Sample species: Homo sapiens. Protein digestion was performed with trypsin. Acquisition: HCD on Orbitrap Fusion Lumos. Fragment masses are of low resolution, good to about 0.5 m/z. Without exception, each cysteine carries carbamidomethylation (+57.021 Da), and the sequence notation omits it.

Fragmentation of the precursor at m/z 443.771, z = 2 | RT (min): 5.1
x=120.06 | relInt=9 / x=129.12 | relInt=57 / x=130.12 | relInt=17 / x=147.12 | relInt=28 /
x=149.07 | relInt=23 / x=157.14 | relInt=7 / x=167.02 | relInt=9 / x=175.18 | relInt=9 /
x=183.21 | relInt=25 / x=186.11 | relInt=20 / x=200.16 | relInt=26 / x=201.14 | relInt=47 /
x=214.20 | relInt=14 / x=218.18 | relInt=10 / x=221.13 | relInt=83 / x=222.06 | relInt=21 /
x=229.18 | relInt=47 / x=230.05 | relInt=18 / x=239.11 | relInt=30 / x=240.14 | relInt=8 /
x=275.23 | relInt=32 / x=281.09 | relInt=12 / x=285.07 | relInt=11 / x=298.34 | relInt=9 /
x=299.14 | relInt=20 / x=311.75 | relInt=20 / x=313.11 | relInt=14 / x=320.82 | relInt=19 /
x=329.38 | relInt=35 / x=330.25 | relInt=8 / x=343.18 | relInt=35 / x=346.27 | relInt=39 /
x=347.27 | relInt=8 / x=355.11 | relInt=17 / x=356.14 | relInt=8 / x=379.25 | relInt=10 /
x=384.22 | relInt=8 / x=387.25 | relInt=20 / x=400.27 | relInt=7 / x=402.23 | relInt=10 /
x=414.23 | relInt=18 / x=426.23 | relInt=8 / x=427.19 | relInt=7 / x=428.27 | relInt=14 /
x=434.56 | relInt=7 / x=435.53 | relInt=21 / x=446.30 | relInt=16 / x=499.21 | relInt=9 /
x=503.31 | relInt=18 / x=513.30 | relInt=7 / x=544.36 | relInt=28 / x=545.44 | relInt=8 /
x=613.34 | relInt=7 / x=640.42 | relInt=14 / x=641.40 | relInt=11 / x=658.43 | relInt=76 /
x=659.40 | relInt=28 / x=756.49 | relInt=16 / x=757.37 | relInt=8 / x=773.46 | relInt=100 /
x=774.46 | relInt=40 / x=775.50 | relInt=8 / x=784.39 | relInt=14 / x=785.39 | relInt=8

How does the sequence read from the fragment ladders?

At charge 2+, a precursor m/z of 443.771 gives a neutral mass of 885.527 Da.

y-ion ladder, read starting at the C-terminus, from H2O plus a proton (19.018):
y1 147.12: +128.10 = K/Q
y2 275.23: +128.11 = K/Q
y3 346.27: +71.04 = A
y5 544.36: +198.09 = a gap that may be P + T, or V + V (this step gives no order)
y6 658.43: +114.07 = N
y7 773.46: +115.03 = D
Taking the last y ion from MH+ leaves 113.07 = L/I

Starting from a proton (1.007), the b series reads from the N-terminus:
b2 229.18: +228.17 = a gap that may be D + L/I, or E + V, or M + P, or N + N (this step gives no order)
b3 343.18: +114.00 = N

From these steps alone: LDN<gap 198.09>A(K/Q)(K/Q). I and L are not distinguished.

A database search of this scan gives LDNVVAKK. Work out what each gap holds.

198.09 Da is VV, whose residues add up to 198.137.
The peptide's calculated mass is 885.528 Da.

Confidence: 99%
Matched peaks:
129.12: y1-H2O
147.12: y1
201.14: a2
229.18: b2
275.23: y2
343.18: b3
346.27: y3
387.25: y7++
428.27: y4-NH3
513.30: a5
544.36: y5
545.44: y5 iso1
658.43: y6
659.40: y6 iso1
773.46: y7
774.46: y7 iso1